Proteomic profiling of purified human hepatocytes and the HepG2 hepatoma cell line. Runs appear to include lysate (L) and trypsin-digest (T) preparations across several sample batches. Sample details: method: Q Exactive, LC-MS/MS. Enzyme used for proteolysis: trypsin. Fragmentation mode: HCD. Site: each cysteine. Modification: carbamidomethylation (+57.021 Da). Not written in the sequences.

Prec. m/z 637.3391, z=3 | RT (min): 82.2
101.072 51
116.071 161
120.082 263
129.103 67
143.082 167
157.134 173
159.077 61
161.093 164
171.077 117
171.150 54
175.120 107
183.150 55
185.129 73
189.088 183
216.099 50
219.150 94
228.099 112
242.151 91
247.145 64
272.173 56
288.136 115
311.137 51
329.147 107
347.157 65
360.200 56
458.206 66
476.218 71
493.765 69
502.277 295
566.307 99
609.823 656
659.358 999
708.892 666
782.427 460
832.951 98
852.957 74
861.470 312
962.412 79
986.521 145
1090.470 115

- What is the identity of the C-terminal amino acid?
  It is arginine (R).

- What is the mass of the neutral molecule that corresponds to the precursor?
  That works out to 1908.995 Da: (m/z − 1.00728) × 3.

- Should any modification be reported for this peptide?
  Negative.

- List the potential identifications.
  STGTFVVSQPLNYRGGAR
Probability: 99%

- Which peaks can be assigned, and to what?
  - y1, 175.120
- y4, 360.200
- y9^2+, 502.277
- y10^2+, 566.307
- y11^2+, 609.823
- y12^2+, 659.358
- y13^2+, 708.892
- y14^2+, 782.427
- y15^2+, 832.951
- y16^2+, 861.470
- b2, 189.088
- b4, 347.157
- y9-NH3, 986.521
- y9-NH3^2+, 493.765
- y16-NH3^2+, 852.957
- b2-H2O, 171.077
- b3-H2O, 228.099
- b4-H2O, 329.147
- b5-H2O, 476.218
- a2, 161.093
- int(TG), 159.077
- int(SQ), 216.099
- int(FV-CO), 219.150
- int(FV), 247.145
- immonium Q, 101.072
- immonium F, 120.082

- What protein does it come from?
  4-trimethylaminobutyraldehyde dehydrogenase (ALDH9A1, P49189), residues 2 to 19.

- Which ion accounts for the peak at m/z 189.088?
  The identity of the m/z 189.088 peak is b2: the first 2 residues (ST), charge 1+.